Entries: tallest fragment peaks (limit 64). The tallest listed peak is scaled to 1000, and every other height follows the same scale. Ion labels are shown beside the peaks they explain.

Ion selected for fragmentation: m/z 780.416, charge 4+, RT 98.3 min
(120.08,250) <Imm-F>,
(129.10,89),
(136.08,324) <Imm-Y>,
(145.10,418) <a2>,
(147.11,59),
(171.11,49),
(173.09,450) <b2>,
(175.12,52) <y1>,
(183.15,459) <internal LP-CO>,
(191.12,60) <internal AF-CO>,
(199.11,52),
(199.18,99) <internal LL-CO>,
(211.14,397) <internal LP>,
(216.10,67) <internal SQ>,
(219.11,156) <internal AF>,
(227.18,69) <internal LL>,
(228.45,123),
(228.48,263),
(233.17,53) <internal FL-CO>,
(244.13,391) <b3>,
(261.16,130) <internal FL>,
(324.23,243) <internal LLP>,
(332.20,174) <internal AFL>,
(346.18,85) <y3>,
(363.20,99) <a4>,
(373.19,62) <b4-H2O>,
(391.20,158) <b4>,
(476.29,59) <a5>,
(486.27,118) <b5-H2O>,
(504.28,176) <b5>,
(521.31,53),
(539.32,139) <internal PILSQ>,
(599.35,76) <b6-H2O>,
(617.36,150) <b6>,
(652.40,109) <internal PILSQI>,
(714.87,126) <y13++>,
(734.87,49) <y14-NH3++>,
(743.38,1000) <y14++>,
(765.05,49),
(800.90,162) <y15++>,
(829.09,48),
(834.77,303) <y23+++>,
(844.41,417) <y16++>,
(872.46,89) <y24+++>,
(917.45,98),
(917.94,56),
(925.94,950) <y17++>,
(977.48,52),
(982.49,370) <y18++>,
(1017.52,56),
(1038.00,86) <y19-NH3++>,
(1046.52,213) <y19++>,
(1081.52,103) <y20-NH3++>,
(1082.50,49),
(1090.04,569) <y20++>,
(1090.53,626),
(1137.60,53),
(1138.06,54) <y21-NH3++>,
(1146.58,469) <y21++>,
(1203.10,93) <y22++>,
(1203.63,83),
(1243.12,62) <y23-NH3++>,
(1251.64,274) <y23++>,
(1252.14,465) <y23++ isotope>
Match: TAAFLLPILSQIYSDGPGEALRAMKENGR (confident)
Formula: C138H224N38O42S
Share of listed intensity explained: 85%
Cleavages seen: 17 of 28
Source protein: ATP-dependent RNA helicase DDX3X (DDX3X, O00571)
Location: 231-259
Protein's organism: Homo sapiens
Residues the ladder does not order: T1-A2, P17-E26, N27-G28

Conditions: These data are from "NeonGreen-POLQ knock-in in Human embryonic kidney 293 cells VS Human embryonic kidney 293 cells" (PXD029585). The specimen is from Homo sapiens. Recorded for this sample: strain: HEK-293T; material: nuclear extract; extract: mNeonGreen-Trap immunoprecipitation. Proteolysis: trypsin. Instrument: Orbitrap Exploris 480, HCD.